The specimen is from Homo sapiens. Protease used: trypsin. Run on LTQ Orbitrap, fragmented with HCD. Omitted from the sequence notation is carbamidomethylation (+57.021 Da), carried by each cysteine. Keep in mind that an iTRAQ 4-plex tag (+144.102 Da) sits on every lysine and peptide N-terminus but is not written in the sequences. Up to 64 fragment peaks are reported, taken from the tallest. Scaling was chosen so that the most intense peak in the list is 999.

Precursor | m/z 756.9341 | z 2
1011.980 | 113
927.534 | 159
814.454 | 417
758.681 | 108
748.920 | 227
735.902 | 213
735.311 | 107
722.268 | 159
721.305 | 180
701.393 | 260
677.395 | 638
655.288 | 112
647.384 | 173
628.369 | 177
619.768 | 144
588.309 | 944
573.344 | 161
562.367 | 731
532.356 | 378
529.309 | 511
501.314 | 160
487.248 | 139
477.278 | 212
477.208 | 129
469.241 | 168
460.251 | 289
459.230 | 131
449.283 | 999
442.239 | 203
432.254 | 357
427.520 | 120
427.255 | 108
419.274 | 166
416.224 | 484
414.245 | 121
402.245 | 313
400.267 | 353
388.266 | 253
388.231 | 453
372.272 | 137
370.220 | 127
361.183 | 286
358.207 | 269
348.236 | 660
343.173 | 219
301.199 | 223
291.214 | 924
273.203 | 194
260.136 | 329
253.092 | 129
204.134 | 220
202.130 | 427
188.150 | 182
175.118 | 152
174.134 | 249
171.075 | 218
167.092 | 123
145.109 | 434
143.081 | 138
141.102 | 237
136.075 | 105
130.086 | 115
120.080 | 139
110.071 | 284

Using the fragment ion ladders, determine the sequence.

The uncharged mass of the precursor at m/z 756.9341 (2+) is 1511.854 Da.

y series from the C-terminal end, starting value H2O + H+ (19.018):
y1 291.214: +272.196 = K(+144.10)
y2 419.274: +128.060 = Q
y3 532.356: +113.082 = L/I
y4 647.384: +115.028 = D
From the final y ion to the full peptide (MH+): 865.48 = unidentified residues

Start at 1.007 (a proton) and follow the b series from the N-terminus:
b1 202.130: +201.123 = G with the terminal +144.10
b2 301.199: +99.069 = V
b3 400.267: +99.068 = V
b4 529.309: +129.042 = E

b 529.309 plus y 647.384 differs from the neutral mass plus two protons by 337.18 = unidentified residues

So far the sequence reads GVVE{337.18}DLQK, with masses in place of the unread parts. Any L could be I.

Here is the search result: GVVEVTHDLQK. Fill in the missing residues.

The gap of 337.18 is VTH, calculated 337.175.
Total: 1511.855 Da calculated, 1511.854 Da from the precursor.

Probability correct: 99%
Fragment assignments: {"110.071": "H immonium", "145.109": "whole tag", "174.134": "a1", "202.130": "b1", "273.203": "a2", "291.214": "y1", "301.199": "b2", "372.272": "a3", "400.267": "b3", "402.245": "y2-NH3", "419.274": "y2", "427.255": "internal VVEV", "501.314": "a4", "529.309": "b4", "532.356": "y3", "647.384": "y4"}